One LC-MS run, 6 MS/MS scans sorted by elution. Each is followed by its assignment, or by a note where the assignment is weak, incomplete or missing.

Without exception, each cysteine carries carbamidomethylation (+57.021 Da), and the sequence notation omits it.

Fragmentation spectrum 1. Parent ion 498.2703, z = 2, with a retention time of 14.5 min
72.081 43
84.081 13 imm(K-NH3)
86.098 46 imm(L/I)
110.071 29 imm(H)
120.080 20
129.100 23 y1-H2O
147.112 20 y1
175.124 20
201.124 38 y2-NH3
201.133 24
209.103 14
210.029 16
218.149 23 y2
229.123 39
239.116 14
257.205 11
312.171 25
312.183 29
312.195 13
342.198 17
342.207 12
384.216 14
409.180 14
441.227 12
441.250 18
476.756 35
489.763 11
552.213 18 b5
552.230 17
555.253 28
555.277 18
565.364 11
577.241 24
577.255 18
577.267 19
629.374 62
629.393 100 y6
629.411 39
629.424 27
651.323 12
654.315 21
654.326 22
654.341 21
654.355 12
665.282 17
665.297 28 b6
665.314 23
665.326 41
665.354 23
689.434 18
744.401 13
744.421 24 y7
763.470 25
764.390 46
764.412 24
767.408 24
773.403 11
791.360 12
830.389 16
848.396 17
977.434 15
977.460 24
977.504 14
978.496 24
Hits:
* [+43.0058]-AHDANLIAK (probable)
Chemical formula: C42H70N14O14; Cleavages seen: 6 of 8

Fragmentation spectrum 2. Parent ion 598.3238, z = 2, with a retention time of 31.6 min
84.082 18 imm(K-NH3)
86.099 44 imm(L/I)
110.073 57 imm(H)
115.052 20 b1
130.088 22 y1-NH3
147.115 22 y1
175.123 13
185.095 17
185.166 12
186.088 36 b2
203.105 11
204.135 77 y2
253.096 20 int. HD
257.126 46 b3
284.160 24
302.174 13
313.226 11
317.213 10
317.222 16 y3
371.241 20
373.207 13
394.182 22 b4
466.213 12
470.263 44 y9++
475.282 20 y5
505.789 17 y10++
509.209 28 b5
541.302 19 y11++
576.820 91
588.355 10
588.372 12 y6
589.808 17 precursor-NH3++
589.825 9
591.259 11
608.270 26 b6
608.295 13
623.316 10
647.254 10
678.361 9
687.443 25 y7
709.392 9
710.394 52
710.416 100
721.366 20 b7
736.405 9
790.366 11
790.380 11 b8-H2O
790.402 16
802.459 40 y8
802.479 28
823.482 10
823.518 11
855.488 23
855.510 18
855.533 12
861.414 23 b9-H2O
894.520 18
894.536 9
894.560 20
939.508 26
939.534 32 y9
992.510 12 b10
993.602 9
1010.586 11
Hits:
* [+43.0058]-AAAHDVLSALGK (probable)
Chemical formula: C51H86N16O17; Cleavages seen: 10 of 11

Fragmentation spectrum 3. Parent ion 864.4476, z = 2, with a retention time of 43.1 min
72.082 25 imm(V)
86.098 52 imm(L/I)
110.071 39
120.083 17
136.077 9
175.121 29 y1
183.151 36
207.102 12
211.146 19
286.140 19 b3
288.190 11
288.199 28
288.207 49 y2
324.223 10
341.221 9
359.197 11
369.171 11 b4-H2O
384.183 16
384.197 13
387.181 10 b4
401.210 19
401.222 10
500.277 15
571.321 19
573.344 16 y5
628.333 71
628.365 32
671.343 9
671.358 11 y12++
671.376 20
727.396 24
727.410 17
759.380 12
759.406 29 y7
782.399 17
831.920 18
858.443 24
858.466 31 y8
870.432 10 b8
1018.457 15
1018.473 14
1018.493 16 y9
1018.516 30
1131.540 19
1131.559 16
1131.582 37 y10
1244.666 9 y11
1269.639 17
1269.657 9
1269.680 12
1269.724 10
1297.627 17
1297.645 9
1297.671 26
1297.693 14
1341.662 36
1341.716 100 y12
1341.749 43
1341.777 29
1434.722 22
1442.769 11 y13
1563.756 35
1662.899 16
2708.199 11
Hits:
* N[+0.9840]GLTPILCVGEGLDIR (probable)
Chemical formula: C74H126N20O25S; Cleavages seen: 10 of 15; Source protein: Triosephosphate isomerase (tpiA, A0ABM9H2H5)

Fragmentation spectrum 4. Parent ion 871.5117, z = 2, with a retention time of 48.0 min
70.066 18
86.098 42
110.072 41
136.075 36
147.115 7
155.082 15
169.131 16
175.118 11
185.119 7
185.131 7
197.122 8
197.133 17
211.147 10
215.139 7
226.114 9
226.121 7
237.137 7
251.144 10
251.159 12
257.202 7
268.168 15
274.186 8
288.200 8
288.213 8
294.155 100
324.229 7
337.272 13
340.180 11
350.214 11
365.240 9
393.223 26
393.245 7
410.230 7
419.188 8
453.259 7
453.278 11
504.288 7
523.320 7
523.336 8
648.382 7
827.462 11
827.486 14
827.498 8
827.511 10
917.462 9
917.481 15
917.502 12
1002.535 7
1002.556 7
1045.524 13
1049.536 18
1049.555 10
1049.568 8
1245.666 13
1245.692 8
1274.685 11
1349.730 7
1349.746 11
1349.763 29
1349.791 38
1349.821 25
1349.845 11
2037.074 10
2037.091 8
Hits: unknown

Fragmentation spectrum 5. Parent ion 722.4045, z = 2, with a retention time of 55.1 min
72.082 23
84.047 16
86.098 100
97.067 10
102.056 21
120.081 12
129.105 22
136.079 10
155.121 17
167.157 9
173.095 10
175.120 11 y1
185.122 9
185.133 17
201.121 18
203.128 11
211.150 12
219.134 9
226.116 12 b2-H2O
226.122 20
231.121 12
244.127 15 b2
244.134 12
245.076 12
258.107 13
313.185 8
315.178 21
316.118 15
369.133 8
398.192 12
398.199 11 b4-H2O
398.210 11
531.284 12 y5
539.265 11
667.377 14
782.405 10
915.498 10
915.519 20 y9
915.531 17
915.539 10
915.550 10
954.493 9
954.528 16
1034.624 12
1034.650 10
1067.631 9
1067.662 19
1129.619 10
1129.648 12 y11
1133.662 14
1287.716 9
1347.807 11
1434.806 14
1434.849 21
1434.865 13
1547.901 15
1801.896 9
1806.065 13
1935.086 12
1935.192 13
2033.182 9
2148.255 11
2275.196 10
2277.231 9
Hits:
* [+43.0058]-SLATLGTLLGLADR (unlikely)

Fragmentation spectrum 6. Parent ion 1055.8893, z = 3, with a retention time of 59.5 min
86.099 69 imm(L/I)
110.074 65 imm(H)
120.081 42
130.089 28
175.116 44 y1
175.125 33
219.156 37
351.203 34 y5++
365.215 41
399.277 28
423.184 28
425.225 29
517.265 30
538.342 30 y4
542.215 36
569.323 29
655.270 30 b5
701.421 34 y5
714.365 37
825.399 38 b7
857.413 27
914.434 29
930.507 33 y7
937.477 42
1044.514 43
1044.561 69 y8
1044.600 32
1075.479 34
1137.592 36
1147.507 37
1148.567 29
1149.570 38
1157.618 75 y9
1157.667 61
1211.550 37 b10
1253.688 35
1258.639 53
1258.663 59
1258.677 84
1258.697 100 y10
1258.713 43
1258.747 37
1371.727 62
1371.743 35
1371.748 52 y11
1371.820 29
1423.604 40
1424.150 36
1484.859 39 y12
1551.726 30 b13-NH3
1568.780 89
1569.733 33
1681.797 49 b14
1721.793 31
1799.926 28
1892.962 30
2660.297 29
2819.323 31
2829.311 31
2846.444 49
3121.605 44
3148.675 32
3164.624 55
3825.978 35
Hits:
* [+43.0058]-TMEHLGLKEEIEDILITLNTQYHLIR (unlikely)

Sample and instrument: This one is from Streptomyces globisporus. Streptomyces isolates from the rhizosphere of wild medicinal plants are screened for novel bioactive compounds, with shotgun proteomics used to support discovery and characterization. Isolates were grown in ISP-4 broth for three days and their intracellular proteins were profiled. Mycelium sonicated in ammonium bicarbonate, TCA/acetone precipitation, DTT reduction, iodoacetamide alkylation, trypsin/LysC digestion; microflow C18 LC (90 min gradient) on a TripleTOF 5600, positive ESI, data-dependent acquisition. Recorded for this sample: material: mycelium; setting: rhizosphere isolate of wild medicinal plants; medium: ISP-4 broth; time: 3 days growth; extract: intracellular proteins, tryptic digest. enzyme=trypsin. The instrument was TripleTOF 5600.